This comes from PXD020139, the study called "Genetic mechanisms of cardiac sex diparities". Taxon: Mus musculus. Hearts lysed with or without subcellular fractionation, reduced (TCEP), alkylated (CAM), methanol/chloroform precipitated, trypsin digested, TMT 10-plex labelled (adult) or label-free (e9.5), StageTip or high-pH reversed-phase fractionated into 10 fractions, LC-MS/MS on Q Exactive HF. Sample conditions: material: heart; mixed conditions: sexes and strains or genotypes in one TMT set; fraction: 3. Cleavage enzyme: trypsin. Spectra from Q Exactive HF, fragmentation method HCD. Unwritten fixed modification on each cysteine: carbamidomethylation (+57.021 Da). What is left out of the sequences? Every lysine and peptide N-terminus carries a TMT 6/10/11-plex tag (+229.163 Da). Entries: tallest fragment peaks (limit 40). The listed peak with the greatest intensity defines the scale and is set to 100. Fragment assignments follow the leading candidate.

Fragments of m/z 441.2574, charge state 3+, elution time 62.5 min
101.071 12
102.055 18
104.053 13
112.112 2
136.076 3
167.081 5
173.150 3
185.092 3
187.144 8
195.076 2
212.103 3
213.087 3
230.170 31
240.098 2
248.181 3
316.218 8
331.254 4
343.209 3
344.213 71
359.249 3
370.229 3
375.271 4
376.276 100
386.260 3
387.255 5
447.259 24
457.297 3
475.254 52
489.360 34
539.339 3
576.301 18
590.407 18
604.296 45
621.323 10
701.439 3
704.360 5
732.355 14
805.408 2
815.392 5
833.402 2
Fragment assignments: 376.28 -> y1 +K | 489.36 -> y2 +I | 590.41 -> y3 +T | 344.21 -> b1 +N | 475.25 -> b2 +M | 604.30 -> b3 +E | 732.36 -> b4 +Q | 833.40 -> b5 +T | 359.25 -> y1-NH3 | 701.44 -> y4-NH3 | 815.39 -> b5-H2O | 316.22 -> a1 | 447.26 -> a2 | 576.30 -> a3 | 704.36 -> a4 | 805.41 -> a5 | 101.07 -> imm Q | 102.06 -> imm E | 104.05 -> imm M | 230.17 -> tag ion
Proposed peptide: NMEQTIK (99%)
PTMs: only the fixed ones
Chemical formula: C51[13C]8H102N12[15N]2O17S
Theoretical neutral mass: 1320.7477 Da
Matched intensity: 87%
Backbone bonds with an ion: 6 of 6
Residues whose order the peaks leave open: none